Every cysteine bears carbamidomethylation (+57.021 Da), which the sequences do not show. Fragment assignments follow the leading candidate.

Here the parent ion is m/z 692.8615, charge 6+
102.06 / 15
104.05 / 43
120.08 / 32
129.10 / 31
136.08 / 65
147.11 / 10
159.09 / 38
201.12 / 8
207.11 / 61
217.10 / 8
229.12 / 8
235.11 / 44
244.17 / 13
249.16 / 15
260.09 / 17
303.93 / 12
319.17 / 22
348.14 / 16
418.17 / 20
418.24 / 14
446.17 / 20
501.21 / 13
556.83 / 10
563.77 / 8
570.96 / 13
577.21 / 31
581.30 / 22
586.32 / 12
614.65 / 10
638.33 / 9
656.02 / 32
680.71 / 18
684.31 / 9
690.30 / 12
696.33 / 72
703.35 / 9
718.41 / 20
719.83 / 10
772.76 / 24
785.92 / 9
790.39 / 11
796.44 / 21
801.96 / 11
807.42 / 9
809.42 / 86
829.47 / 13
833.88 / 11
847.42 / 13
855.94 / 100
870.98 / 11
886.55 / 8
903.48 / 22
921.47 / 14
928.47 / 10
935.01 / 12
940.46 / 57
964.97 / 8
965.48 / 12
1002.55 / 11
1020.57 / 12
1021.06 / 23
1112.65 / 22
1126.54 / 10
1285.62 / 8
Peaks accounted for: immonium E 102.06 | y1-H2O+ 129.10 | immonium Y 136.08 | y1+ 147.11 | a2+ 207.11 | b2-H2O+ 217.10 | b2+ 235.11 | y11++ 556.83 | y19+++ 680.71 | y20+++ 718.41 | b13++ 719.83 | y21+++ 772.76 | y22+++ 796.44 | y15++ 801.96 | y23+++ 829.47 | b15++ 833.88 | y19++ 1020.57 | y11+ 1112.65
Putative IDs:
1. AYGSYEELAKDPNVEVAYIATQHPQHKPAVLLCLAAGK: fairly confident, 90%
PTMs: only the fixed ones
Monoisotopic mass: 4151.1150 Da
Precursor mass error: +2.5 ppm
Share of listed intensity explained: 30%
Bond coverage: 10 of 37
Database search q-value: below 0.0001
Taxon: Mus musculus
Probably co-isolated: SGDWMIDYVSGR, 2+, precursor 693.31. Ions: b3+ 260.09 | y3+ 319.17 | y4+ 418.24 | b4+ 446.17 | b5+ 577.21 | y5+ 581.30 | b6+ 690.30 | y6+ 696.33 | y7+ 809.42 | y8+ 940.46 | y9+ 1126.54

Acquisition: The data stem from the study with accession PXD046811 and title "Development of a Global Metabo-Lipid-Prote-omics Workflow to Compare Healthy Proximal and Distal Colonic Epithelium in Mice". The sample originates from Mus musculus. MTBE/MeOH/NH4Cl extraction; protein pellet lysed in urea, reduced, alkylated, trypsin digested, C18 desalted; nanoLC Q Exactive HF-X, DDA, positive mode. Experimental condition: genotype: wild type; health: healthy. The digesting enzyme was trypsin. Which instrument and fragmentation? Q Exactive HF-X and HCD.